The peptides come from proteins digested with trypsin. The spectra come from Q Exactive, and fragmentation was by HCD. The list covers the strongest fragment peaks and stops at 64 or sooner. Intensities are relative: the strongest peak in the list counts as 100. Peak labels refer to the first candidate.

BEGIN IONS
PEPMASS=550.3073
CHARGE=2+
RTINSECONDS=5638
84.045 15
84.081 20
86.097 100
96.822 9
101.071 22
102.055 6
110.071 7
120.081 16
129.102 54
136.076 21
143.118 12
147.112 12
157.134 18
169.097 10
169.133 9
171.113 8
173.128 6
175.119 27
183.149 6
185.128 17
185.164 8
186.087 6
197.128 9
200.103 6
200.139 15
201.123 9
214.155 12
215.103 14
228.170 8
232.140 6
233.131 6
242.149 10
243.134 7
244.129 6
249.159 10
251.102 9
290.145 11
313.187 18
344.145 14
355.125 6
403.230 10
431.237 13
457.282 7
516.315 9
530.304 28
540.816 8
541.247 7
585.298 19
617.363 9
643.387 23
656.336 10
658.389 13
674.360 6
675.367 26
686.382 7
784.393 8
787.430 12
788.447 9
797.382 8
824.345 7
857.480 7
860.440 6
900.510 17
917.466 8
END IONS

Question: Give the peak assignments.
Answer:
y1 175.12
y2 232.14
y4 431.24
y5 530.30
y6 643.39
b2 215.10
b3 344.15
imm E-H2O 84.05
imm L/I 86.10
imm Q 101.07
imm E 102.06

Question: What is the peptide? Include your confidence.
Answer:
1. VDELIVAQGR	near certain, 99%

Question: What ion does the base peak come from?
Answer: Peak m/z 86.097 -> imm L/I: the immonium ion of leucine or isoleucine.

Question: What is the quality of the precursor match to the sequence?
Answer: theoretical_mz=550.3089; error=-3.0 ppm.